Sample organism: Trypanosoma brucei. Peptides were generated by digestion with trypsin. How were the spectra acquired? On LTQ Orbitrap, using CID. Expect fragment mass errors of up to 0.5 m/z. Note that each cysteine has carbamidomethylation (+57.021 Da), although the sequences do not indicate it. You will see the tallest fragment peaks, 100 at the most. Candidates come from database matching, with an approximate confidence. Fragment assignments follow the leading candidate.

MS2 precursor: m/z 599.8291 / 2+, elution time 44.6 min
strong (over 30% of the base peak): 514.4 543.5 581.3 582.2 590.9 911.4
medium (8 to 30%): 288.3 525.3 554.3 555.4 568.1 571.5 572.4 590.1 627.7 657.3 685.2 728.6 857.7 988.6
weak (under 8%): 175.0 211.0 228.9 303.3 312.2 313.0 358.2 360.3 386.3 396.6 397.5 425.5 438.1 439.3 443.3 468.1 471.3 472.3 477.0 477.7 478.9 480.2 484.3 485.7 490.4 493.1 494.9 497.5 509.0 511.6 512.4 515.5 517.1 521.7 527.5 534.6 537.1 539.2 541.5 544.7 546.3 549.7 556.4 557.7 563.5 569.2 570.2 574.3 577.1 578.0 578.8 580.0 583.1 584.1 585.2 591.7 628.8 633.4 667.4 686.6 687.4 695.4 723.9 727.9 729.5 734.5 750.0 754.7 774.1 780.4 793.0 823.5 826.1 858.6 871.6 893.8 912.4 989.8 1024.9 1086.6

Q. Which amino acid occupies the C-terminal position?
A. Arginine, symbol R.

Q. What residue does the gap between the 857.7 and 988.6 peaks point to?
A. The gap is 130.9, which matches methionine (M), residue mass 131.0.

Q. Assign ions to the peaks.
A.
543.5  y9++
514.4  y4
911.4  b8
590.9  prec-H2O++
288.3  y2
988.6  y8
685.2  b6
728.6  y6
857.7  y7
572.4  b5
627.7  y5
554.3  b5-H2O
858.6  y7 iso1
667.4  b6-H2O
912.4  b8 iso1
515.5  y4 iso1
471.3  b4
729.5  y6 iso1
443.3  a4
628.8  y5 iso1

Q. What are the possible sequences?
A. IPMETLPEIR - 99%

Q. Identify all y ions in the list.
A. y2, y4, y5, y6, y7, y8 and y9.

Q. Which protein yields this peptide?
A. Glycerol kinase, glycosomal (GK, Q9NJP9), residues 213 to 222.